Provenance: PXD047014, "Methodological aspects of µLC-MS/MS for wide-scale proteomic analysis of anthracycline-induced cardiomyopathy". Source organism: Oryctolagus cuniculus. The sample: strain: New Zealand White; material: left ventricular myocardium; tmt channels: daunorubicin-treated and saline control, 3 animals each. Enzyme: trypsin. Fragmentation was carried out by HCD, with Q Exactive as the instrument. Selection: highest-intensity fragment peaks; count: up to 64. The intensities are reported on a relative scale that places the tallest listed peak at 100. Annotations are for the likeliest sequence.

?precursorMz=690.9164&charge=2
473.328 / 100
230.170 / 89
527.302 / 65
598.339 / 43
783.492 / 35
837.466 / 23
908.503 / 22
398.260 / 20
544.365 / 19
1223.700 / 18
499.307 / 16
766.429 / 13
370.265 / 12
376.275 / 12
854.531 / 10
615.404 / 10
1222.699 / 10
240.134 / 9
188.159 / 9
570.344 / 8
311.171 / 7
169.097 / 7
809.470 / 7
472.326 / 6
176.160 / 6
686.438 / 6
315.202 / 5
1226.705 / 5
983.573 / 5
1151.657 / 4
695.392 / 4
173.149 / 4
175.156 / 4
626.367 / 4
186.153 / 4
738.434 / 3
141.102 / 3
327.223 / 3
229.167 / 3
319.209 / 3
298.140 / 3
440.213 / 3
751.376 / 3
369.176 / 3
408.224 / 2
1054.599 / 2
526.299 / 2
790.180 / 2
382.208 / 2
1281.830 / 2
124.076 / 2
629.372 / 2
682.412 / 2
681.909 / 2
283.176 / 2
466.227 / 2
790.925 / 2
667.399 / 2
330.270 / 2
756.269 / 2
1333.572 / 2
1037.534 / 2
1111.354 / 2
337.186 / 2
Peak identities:
* 376.275 = y1 +K[TMT6plex]
* 473.328 = y2 +P
* 544.365 = y3 +A
* 615.404 = y4 +A
* 686.438 = y5 +A
* 783.492 = y6 +P
* 854.531 = y7 +A
* 983.573 = y8 +E
* 1054.599 = y9 +A
* 327.223 = b1 +[TMT6plex]-P
* 398.260 = b2 +A
* 527.302 = b3 +E
* 598.339 = b4 +A
* 695.392 = b5 +P
* 766.429 = b6 +A
* 837.466 = b7 +A
* 908.503 = b8 +A
* 370.265 = a2
* 499.307 = a3
* 570.344 = a4
* 667.399 = a5
* 738.434 = a6
* 809.470 = a7
* 681.909 = parent-H2O++
* 141.102 = int AP-CO
* 169.097 = int AP
* 240.134 = int APA
* 298.140 = int EAP
* 311.171 = int APAA
* 369.176 = int AEAP
* 408.224 = int PAAAP
* 230.170 = whole tag
* 682.412 = parent-H2O++ 13C
Peptide: [TMT6plex]-PAEAPAAAPK[TMT6plex] (prob. 99%)
Elemental formula: C57[13C]8H107N13[15N]2O17; Precursor mass error: +0.3 ppm; Matched intensity: 83%; Cleavages seen: 9 of 9; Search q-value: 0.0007; Neutral mass: 1379.818 Da